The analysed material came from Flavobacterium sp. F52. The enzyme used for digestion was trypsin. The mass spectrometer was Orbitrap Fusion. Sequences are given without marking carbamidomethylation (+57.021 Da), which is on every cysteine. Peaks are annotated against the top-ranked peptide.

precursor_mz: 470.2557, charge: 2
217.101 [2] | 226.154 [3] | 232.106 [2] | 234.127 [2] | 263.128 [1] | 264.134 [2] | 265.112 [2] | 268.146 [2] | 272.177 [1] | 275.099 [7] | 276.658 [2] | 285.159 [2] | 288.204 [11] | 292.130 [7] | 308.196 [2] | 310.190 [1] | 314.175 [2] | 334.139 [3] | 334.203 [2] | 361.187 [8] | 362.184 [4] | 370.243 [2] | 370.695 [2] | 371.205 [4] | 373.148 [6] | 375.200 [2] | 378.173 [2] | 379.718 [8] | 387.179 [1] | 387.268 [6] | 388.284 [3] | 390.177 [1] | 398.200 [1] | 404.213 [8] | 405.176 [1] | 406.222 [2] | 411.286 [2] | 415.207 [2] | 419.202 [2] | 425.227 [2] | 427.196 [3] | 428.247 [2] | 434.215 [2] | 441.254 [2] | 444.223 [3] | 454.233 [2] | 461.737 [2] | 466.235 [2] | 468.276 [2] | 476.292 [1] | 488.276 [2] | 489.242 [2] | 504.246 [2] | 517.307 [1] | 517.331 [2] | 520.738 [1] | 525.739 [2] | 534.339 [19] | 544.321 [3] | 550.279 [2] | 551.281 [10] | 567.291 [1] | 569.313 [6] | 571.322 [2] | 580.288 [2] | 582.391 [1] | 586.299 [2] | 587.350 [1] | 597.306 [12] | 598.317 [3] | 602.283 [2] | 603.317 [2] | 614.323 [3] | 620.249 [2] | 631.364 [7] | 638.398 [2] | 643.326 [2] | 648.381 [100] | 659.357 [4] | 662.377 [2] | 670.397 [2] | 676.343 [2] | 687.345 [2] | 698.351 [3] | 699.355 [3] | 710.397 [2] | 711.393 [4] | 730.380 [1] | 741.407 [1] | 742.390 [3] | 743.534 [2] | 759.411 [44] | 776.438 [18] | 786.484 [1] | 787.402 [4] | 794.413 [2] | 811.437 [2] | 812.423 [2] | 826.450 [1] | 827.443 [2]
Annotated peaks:
  648.38 y5
  759.41 y6-NH3
  534.34 y4
  776.44 y6
  288.20 y2
  361.19 internal NFV
  292.13 b2
  631.36 y5-NH3
  275.10 b2-NH3
  387.27 y3
  461.74 precursor-NH3++
  489.24 internal QNFV
  378.17 a3
  264.13 a2
  370.24 y3-NH3
  390.18 internal QNF
  517.31 y4-NH3
Possible sequences:
1. YQNFVLR: 99%
Elemental formula: C44H66N12O11; Bond coverage: 5 of 6; Residues whose order the peaks leave open: L6-R7